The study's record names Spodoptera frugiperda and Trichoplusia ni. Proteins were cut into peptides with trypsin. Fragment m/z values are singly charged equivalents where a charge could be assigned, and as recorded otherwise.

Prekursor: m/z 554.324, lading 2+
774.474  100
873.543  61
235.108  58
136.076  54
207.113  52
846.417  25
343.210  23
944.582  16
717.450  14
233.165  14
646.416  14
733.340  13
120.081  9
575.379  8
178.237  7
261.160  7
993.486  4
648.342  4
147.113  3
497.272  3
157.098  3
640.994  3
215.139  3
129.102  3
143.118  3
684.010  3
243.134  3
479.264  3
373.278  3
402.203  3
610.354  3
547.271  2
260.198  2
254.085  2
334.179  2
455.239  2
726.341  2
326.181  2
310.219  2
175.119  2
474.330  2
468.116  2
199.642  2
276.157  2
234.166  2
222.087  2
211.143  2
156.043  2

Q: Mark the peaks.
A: 774.474 [y8] | 873.543 [y9] | 235.108 [b2] | 136.076 [immonium Y] | 207.113 [a2] | 944.582 [y10] | 717.450 [y7] | 646.416 [y6] | 575.379 [y5] | 147.113 [y1] | 157.098 [internal-VG] | 215.139 [internal-TI] | 129.102 [y1-18] | 373.278 [y3] | 260.198 [y2] | 334.179 [b3] | 474.330 [y4]

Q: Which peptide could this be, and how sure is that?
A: YAVGAATTILK (high)

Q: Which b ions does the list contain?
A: b2 and b3.

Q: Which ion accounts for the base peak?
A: Assignment for m/z 774.474: y8, i.e. the last 8 residues (GAATTILK), charge 1+.

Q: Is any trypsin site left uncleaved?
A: No missed cleavages.